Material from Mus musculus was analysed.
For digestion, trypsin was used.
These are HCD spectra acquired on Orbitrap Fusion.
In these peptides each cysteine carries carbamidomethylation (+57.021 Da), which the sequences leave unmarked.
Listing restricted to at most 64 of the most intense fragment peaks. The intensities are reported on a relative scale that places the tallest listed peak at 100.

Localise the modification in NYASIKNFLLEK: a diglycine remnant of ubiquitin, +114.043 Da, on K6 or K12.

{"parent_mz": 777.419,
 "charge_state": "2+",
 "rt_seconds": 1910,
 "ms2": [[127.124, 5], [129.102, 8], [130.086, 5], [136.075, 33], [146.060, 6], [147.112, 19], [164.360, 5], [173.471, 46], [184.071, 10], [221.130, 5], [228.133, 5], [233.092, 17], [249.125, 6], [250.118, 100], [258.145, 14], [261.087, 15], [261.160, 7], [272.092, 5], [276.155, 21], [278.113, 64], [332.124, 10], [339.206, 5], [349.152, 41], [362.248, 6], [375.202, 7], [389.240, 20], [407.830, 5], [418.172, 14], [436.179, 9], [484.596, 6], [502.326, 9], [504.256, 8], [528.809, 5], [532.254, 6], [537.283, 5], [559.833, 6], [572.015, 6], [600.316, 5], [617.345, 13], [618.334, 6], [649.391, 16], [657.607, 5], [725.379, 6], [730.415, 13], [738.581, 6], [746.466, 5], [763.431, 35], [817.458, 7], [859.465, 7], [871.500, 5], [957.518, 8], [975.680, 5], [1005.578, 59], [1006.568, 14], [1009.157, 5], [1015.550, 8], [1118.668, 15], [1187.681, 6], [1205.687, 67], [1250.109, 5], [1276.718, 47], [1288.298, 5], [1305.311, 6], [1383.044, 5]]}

When tested against y1+ at 147.112, y2+ at 276.155 and y3+ at 389.240, the placement at K6 holds and the placement at K12 does not. It sits on K6: NYASIK(+114.04)NFLLEK.

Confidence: very strong, 99%
Interpreted peaks: {"y1+": 147.112, "y2+": 276.155, "y3+": 389.240, "y4+": 502.326, "y5+": 649.391, "y6+": 763.431, "y7+": 1005.578, "y8+": 1118.668, "y8++": 559.833, "y9+": 1205.687, "y10+": 1276.718, "b2+": 278.113, "b3+": 349.152, "b4+": 436.179, "y1-H2O+": 129.102, "y1-NH3+": 130.086, "y2-H2O+": 258.145, "y9-H2O+": 1187.681, "b2-NH3+": 261.087, "b3-NH3+": 332.124, "b4-H2O+": 418.172, "a2+": 250.118, "internal-FL": 261.160, "internal-NFL": 375.202, "internal-K(+114.04)NF": 504.256, "immonium Y": 136.075}